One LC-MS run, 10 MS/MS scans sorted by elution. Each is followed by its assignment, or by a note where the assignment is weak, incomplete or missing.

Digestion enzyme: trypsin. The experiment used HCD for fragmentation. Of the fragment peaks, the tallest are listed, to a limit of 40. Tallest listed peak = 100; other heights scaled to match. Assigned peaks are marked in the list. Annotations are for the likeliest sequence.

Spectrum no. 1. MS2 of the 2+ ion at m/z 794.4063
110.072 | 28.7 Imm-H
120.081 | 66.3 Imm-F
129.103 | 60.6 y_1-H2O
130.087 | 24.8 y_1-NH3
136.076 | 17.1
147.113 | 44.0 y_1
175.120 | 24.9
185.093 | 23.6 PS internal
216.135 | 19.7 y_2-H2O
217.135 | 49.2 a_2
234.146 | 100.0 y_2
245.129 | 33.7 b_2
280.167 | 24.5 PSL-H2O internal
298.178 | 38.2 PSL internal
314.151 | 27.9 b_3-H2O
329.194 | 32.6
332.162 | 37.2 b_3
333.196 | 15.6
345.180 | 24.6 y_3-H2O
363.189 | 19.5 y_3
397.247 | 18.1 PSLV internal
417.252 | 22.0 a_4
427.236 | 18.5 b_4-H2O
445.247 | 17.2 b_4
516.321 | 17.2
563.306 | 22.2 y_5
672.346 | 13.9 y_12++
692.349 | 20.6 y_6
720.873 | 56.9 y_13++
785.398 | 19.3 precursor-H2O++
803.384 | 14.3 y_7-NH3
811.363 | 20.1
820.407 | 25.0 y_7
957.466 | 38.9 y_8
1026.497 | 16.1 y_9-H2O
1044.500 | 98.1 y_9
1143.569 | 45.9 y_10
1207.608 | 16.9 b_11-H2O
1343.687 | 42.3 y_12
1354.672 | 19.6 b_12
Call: FPSLVSHQESLESK, near certain, 99%
Precursor error: +2.5 ppm | Bond coverage: 12 of 13 | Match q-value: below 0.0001 | Precursor neutral mass: 1586.798 Da

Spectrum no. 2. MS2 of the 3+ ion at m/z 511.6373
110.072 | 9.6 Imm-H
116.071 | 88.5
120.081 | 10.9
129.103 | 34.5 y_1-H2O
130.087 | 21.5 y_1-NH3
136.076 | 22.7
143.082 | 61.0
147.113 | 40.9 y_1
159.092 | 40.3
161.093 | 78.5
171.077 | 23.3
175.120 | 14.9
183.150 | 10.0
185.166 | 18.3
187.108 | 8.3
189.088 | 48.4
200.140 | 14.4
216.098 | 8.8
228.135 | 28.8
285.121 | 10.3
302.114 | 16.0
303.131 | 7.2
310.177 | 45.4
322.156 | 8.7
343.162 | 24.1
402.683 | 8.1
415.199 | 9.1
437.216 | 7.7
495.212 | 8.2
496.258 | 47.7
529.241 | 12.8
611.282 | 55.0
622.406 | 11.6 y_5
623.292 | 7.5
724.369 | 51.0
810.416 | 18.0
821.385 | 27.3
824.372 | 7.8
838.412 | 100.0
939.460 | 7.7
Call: TPLLLQMNPIHKK, toss-up, 60%
Precursor neutral mass: 1531.890 Da

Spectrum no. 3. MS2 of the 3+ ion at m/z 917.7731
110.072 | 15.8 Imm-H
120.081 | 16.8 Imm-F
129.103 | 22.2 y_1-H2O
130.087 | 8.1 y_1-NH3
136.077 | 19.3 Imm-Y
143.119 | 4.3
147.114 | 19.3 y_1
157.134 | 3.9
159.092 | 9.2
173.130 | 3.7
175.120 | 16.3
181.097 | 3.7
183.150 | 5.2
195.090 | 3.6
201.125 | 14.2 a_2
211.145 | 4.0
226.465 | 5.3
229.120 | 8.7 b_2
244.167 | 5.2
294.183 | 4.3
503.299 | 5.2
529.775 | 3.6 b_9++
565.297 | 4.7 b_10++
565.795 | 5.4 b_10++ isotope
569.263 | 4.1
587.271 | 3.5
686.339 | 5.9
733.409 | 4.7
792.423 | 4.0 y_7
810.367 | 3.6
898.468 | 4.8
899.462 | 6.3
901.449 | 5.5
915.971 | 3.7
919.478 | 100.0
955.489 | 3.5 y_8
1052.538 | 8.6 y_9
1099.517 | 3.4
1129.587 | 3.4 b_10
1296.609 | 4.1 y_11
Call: DILQTVHHNAYYEDPYAQEFGIK, very likely, 90%
Precursor error: -0.1 ppm | Bond coverage: 8 of 22 | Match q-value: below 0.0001 | Precursor neutral mass: 2750.297 Da

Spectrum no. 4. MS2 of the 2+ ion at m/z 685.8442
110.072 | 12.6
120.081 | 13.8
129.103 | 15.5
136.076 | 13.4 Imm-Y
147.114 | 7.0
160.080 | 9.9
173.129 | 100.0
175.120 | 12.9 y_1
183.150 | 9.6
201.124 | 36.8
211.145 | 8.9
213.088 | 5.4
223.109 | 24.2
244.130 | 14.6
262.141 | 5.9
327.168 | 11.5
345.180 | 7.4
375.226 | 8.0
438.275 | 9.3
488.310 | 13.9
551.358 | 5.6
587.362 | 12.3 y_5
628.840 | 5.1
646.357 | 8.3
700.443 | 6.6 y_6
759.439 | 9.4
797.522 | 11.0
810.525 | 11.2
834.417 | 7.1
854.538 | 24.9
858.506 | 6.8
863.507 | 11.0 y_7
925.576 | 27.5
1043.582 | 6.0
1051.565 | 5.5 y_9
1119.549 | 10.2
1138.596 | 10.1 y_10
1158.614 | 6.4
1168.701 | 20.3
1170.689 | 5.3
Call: MTSGMYLGEILR, very likely, 90%
Precursor error: +0.3 ppm | Bond coverage: 6 of 11 | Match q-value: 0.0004 | Precursor neutral mass: 1369.674 Da
Further peaks fit a co-eluting peptide: TVSGVAGPLVILDK (2+), giving y_1 147.114, b_2 201.124, y_2 262.141, b_4 345.180, y_3 375.226, y_4 488.310, y_7 797.522, y_8 854.538, y_9 925.576, y_12 1168.701

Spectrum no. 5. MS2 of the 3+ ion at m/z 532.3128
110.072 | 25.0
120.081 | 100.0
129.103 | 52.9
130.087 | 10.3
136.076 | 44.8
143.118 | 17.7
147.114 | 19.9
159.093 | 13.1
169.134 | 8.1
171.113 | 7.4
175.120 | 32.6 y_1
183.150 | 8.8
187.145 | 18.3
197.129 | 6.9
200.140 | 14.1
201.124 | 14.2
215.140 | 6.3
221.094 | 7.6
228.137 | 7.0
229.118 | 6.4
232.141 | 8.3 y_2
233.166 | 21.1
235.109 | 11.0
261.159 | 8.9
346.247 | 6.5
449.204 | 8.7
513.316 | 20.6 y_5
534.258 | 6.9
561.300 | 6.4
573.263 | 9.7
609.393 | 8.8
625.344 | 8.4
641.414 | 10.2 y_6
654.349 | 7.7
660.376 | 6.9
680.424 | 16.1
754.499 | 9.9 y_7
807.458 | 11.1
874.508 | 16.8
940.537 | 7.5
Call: GSGLDIANLLKPALGR, very likely, 90%
Precursor error: -2.3 ppm | Bond coverage: 5 of 15 | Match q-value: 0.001 | Precursor neutral mass: 1593.917 Da

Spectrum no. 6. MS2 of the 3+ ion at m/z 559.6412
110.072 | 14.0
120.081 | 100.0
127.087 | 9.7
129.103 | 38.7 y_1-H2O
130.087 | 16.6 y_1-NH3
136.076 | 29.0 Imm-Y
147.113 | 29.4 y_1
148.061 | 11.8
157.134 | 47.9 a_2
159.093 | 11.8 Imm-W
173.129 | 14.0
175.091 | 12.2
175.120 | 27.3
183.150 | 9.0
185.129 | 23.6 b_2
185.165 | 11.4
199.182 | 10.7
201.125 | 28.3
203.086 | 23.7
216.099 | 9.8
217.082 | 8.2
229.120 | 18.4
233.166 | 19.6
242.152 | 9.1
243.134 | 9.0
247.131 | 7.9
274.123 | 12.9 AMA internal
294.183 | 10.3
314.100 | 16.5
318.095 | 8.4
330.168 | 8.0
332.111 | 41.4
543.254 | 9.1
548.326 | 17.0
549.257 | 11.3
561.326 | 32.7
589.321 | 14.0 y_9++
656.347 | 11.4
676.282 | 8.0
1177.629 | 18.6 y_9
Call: LAMAIPDKWIDYLK, toss-up, 60%
Precursor neutral mass: 1675.902 Da

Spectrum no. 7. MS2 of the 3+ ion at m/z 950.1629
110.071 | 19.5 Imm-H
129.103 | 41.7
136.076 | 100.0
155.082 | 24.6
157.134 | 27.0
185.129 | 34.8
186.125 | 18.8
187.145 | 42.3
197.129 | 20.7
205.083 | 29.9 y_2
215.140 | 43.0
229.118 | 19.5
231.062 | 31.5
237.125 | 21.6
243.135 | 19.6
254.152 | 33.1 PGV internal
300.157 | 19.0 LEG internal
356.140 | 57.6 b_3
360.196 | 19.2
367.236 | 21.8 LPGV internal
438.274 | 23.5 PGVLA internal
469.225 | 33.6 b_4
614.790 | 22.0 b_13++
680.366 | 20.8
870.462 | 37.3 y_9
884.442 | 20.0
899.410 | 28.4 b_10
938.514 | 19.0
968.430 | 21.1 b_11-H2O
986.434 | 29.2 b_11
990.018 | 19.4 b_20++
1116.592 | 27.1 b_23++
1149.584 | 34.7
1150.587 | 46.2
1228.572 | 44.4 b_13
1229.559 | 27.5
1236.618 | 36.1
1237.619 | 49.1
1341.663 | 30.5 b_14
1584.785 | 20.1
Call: MSHISTGGGASLELLEGKPLPGVLALDDA, very likely, 90%
Precursor error: -0.7 ppm | Bond coverage: 9 of 28 | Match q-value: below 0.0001 | Precursor neutral mass: 2847.467 Da

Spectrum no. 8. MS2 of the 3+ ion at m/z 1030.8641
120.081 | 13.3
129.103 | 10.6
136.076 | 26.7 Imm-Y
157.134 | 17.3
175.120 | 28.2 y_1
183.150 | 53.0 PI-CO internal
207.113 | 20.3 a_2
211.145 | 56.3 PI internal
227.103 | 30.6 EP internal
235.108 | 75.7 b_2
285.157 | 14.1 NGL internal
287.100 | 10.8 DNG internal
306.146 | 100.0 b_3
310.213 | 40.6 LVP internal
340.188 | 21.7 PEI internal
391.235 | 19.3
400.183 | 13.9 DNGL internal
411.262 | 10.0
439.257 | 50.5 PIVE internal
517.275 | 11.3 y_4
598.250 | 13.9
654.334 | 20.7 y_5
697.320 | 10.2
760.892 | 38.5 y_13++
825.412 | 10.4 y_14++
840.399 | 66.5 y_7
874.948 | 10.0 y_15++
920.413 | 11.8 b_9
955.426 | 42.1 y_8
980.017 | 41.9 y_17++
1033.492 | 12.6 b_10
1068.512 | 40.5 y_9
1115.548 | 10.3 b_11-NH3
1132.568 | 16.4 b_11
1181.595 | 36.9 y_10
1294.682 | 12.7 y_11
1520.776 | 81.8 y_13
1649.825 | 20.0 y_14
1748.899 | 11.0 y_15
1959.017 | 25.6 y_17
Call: YAAISQDNGLVPIVEPEILLDGEHNIDR, near certain, 99%
Precursor error: +1.1 ppm | Bond coverage: 16 of 27 | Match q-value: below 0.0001 | Precursor neutral mass: 3089.570 Da

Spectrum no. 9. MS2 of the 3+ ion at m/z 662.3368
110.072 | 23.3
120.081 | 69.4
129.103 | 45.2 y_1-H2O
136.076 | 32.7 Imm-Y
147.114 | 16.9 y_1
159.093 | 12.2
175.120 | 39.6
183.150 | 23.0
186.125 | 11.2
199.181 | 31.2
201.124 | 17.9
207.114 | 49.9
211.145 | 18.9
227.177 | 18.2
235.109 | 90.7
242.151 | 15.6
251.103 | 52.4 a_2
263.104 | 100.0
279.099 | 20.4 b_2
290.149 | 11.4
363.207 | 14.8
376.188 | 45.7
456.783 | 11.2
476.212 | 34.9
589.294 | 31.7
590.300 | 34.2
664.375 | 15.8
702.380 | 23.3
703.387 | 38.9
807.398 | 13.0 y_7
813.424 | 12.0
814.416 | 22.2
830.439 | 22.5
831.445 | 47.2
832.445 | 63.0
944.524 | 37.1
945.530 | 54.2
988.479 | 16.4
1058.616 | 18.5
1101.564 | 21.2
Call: DYVDPPPAPLLDMAELTK, toss-up, 60%
Precursor neutral mass: 1983.989 Da
Further peaks fit a co-eluting peptide: AHPDVFNMMLQILEDGR (3+), giving y_1 175.120, y_4 476.212, y_5 589.294, y_6 702.380, y_7 830.439

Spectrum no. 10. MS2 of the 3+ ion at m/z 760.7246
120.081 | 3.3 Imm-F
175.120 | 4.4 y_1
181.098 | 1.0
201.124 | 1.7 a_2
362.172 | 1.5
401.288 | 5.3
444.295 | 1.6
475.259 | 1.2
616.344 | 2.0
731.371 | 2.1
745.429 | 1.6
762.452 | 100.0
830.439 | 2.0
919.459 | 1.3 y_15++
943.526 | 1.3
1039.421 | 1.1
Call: DITLGFVDLLRDDFIEQDR, toss-up, 60%
Precursor neutral mass: 2279.152 Da